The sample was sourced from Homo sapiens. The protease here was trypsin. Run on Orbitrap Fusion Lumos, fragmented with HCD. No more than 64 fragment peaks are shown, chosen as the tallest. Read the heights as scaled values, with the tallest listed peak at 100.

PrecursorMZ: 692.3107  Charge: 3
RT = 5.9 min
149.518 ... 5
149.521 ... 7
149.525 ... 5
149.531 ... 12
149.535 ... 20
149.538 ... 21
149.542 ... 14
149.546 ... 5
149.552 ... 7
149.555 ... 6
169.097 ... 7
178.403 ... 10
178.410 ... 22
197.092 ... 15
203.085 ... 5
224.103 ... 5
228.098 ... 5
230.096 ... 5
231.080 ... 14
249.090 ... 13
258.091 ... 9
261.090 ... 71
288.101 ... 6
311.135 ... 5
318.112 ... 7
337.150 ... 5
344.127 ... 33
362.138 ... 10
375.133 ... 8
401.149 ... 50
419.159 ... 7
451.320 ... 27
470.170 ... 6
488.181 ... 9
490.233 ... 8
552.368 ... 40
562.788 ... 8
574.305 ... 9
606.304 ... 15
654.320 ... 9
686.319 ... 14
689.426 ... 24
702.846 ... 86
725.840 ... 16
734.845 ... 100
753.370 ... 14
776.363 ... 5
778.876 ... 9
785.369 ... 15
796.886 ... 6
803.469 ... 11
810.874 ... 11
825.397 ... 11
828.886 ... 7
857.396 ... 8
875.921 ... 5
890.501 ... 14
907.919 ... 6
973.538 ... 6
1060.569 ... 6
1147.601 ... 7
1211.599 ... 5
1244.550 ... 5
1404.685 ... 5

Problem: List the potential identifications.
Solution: (ac)-AM(ox)TGSTPC(cam)SSM(ox)SNHTK(tmtpro)
Certainty: high

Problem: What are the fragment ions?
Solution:
mz,ion
197.092,b2-CH4SO+
230.096,int. PC(cam)-CO
231.080,int. M(ox)T-H2O
249.090,int. M(ox)T
258.091,int. PC(cam)
261.090,b2+
344.127,b3-H2O+
362.138,b3+
401.149,b4-H2O+
419.159,b4+
451.320,y1+
488.181,b5-H2O+
552.368,y2+
562.788,y7++
574.305,y8-CH4SO++
606.304,y8++
654.320,y9-CH4SO++
686.319,y9++
689.426,y3+
702.846,y10-CH4SO++
725.840,y10-H2O++
734.845,y10++
753.370,y11-CH4SO++
776.363,y11-H2O++
785.369,y11++
796.886,y12-CH4SO++
803.469,y4+
825.397,y13-CH4SO++
828.886,y12++
857.396,y13++
875.921,y14-CH4SO++
890.501,y5+
907.919,y14++
973.538,y6-CH4SO+
1060.569,y7-CH4SO+
1147.601,y8-CH4SO+
1211.599,y8+
1404.685,y10-CH4SO+

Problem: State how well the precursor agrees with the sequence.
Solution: Theory gives m/z 692.3103; the error is then +0.6 ppm.